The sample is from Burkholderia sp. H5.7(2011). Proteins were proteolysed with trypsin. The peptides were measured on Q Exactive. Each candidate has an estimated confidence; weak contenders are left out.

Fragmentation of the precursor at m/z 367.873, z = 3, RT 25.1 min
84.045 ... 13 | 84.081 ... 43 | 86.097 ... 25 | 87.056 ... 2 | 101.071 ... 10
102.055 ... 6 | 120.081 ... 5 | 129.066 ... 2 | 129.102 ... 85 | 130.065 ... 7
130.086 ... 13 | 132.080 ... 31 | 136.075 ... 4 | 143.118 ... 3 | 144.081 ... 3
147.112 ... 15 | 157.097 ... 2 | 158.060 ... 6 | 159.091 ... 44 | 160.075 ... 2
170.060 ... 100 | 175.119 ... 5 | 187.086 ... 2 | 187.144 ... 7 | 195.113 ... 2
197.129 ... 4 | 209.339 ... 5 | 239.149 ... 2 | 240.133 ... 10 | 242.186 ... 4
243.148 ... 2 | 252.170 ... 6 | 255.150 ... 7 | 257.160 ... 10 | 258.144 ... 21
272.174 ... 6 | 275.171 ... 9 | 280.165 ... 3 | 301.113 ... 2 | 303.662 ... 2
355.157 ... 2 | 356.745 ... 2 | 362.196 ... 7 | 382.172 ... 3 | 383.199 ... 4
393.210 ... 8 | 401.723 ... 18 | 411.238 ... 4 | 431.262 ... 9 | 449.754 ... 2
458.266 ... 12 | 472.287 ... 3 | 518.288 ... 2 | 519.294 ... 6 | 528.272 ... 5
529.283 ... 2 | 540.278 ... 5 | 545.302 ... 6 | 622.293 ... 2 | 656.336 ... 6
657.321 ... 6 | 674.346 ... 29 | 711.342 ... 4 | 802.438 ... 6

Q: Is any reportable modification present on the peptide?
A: No reportable modification.

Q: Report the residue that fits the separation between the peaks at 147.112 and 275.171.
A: Between the peaks lies a gap of 128.059, matching glutamine (Q), for which the residue mass is 128.059.

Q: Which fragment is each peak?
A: 147.112 = y1 +K, 275.171 = y2 +Q, 431.262 = y4 +GV, 545.302 = y5 +N, 674.346 = y6 +E, 802.438 = y7 +K, 401.723 = y7²⁺, 458.266 = y8²⁺ +L, 129.102 = y1-H2O, 130.086 = y1-NH3, 257.160 = y2-H2O, 258.144 = y2-NH3, 528.272 = y5-NH3, 656.336 = y6-H2O, 657.321 = y6-NH3, 393.210 = y7-NH3²⁺, 449.754 = y8-NH3²⁺, 411.238 = b3-NH3, 540.278 = b4-NH3, 711.342 = b6-NH3, 272.174 = a2, 362.196 = precursor-NH3³⁺, 301.113 = int(ENG), 84.045 = imm. E-H2O, 84.081 = imm. K-NH3, 86.097 = imm. L/I, 87.056 = imm. N, 101.071 = imm. Q, 102.055 = imm. E, 159.091 = imm. W

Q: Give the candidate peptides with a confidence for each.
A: WLKENGVQK, confident

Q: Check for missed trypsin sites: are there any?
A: Uncut after K3; total 1.

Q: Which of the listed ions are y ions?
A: y1, y2, y4, y5, y6, y7 and y8.

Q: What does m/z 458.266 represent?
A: That's y8²⁺ at m/z 458.266, in other words the last 8 residues (LKENGVQK), charge 2+.

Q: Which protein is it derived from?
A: Aconitate hydratase (acnA, A0A1B4PYV0, Burkholderia cepacia), residues 698 to 706 (not unique: other genes encoding it, 4).